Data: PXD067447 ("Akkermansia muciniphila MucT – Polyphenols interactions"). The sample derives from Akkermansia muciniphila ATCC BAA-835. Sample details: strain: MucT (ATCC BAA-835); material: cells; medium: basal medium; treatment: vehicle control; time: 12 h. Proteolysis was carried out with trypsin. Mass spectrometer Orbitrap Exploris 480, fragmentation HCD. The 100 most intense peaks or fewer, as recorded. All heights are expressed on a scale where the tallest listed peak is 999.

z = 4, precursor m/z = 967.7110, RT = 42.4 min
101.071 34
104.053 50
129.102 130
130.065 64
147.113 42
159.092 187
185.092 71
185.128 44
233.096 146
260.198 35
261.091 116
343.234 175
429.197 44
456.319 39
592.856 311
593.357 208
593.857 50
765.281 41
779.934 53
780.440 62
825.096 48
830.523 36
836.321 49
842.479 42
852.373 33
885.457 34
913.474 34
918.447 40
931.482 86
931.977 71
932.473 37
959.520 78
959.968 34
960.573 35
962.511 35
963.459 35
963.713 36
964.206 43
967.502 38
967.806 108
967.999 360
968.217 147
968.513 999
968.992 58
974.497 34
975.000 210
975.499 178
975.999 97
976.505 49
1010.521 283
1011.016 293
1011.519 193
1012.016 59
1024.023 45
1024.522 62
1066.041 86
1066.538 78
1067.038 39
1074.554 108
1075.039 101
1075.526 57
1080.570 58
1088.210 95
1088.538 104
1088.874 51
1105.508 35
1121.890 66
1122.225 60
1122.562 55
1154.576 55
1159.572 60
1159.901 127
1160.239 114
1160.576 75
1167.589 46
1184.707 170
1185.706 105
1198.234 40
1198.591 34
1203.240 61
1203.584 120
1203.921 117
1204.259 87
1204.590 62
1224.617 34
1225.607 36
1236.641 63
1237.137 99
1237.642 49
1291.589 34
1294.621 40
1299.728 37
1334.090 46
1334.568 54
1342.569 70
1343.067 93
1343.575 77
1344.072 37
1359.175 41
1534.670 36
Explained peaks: 592.856 -> y10++, 1011.016 -> y18++ iso1, 1010.521 -> y18++, 975.000 -> y17++, 593.357 -> y10++ iso1, 1011.519 -> y18++ iso2, 159.092 -> W immonium, 975.499 -> y17++ iso1, 343.234 -> y3, 1184.707 -> y10, 233.096 -> a2, 129.102 -> y1-H2O, 1159.901 -> y29+++ iso1, 1203.584 -> y30+++ iso1, 1203.921 -> y30+++ iso2, 261.091 -> b2, 1160.239 -> y29+++ iso2, 1074.554 -> y19++, 1185.706 -> y10 iso1, 975.999 -> y17++ iso2, 1343.067 -> b22++ iso1, 1204.259 -> y30+++ iso3, 1066.041 -> y19-NH3++, 931.482 -> y16++, 1066.538 -> y19-NH3++ iso1, 1343.575 -> b22++ iso2, 1160.576 -> y29+++ iso3, 931.977 -> y16++ iso1, 1342.569 -> b22++, 780.440 -> y13++ iso1, 1203.240 -> y30+++, 1159.572 -> y29+++, 1012.016 -> y18++ iso3, 779.934 -> y13++, 104.053 -> M immonium, 593.857 -> y10++ iso2, 976.505 -> y17++ iso3, 1167.589 -> y20++, 147.113 -> y1, 456.319 -> y4, 1067.038 -> y19-NH3++ iso2, 932.473 -> y16++ iso2, 1299.728 -> y11, 1344.072 -> b22++ iso3, 963.713 -> parent-NH3++++ iso1, 1534.670 -> b12, 830.523 -> y7, 963.459 -> parent-NH3++++, 1105.508 -> b9, 101.071 -> Q immonium, 1291.589 -> b10, 1224.617 -> y21++, 852.373 -> b13-NH3++
Sequence: EMMNTGWRVWENWQASGMDMKDPKEFVQLPVK
Conf.: 0.99
Modifications: none; Formula: C172H259N45O49S4; Monoisotopic mass: 3866.8041 Da; Mass error: +2.8 ppm; Share of listed intensity explained: 57%; From protein: Peptidase S11 D-alanyl-D-alanine carboxypeptidase 1 (Amuc_1480, B2UL29); Precursor neutral mass: 3866.815 Da; Residues whose order the peaks leave open: E1-M2, N4-V9, G17-D19, M20-K21, P23-E25, F26-Q28, P30-V31